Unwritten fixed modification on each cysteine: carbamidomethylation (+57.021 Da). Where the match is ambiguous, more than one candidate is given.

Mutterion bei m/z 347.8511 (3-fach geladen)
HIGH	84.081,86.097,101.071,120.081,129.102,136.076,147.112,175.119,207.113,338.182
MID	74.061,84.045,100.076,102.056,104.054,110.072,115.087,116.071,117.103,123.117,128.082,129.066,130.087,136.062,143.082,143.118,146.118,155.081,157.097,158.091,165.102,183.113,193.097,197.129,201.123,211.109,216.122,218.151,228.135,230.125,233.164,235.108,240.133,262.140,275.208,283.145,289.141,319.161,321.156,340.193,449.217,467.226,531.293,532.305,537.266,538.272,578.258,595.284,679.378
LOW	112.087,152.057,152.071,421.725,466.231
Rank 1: GAAYFEQKK
Confidence in the match: 98%
Mods: none
Calculated monoisotopic mass: 1040.5291 Da
Error: +2.3 ppm
Matched intensity: 41%
Cleavages seen: 6 of 8
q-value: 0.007
Protein: Large ribosomal subunit protein uL13 (rpl-13A, Q27389)
Neutral mass: 1040.531 Da
Residues the ladder does not order: G1-A2, E6-Q7
Peak annotations:
y1++ 74.061
imm. E-H2O 84.045
imm. K-NH3 84.081
a2 101.071
imm. E 102.056
imm. F 120.081
b2 129.066
y1-H2O 129.102
y1-NH3 130.087
imm. Y 136.076
y1 147.112
y2 275.208
y5++ 340.193
y6++ 421.725
y4 532.305
y5 679.378

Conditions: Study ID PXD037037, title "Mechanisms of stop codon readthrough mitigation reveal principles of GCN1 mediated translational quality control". Species listed for the study: Caenorhabditis elegans and Homo sapiens. The peptides result from digestion with trypsin. Instrument: Q Exactive HF (fragmentation by HCD).